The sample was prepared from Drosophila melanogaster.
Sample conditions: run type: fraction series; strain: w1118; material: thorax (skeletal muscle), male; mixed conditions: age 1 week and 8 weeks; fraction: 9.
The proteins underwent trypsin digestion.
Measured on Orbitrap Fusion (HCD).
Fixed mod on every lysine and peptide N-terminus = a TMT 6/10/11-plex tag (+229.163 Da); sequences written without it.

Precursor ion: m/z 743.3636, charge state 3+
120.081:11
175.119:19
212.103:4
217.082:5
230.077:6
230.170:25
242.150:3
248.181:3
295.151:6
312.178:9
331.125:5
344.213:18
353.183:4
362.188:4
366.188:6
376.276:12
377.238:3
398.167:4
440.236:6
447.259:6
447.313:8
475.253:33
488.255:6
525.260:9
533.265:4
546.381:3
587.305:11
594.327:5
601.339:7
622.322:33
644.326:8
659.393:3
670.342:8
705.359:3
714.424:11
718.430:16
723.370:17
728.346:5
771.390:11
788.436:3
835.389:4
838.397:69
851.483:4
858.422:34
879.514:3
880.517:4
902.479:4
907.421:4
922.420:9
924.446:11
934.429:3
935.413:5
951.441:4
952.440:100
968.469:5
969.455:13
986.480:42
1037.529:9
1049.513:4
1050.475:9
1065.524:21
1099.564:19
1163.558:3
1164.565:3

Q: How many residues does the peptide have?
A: Number of residues: 16.

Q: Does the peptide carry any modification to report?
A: Yes, namely oxidation on M12.

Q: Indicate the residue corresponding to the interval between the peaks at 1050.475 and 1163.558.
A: Spacing 113.083 -> leucine or isoleucine (L/I), residue mass 113.084.

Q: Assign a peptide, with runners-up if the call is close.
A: NMFTDNIIQSTM(+15.99)FQHR
Chance of being right: 0.99

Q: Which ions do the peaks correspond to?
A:
175.119 y1
312.178 y2
440.236 y3
587.305 y4
835.389 y6
922.420 y7
1050.475 y8
1163.558 y9
344.213 b1
475.253 b2
622.322 b3
723.370 b4
838.397 b5
952.440 b6
1065.524 b7
295.151 y2-NH3
670.342 y5-CH4SO
771.390 y6-CH4SO
858.422 y7-CH4SO
986.480 y8-CH4SO
1099.564 y9-CH4SO
705.359 b4-H2O
934.429 b6-H2O
935.413 b6-NH3
447.259 a2
594.327 a3
924.446 a6
1037.529 a7
217.082 internal TD
230.077 internal DN
242.150 internal IQ
331.125 internal TDN
120.081 imm. F
230.170 whole tag
1164.565 y9 isotope
Apparently also in the isolation window: EEILHPNADVGEFVAK/3 at m/z 742.74, with y1 376.276, y2 447.313, b2 488.255, y3 546.381, b3 601.339, b4 714.424, b5 851.483, y6 879.514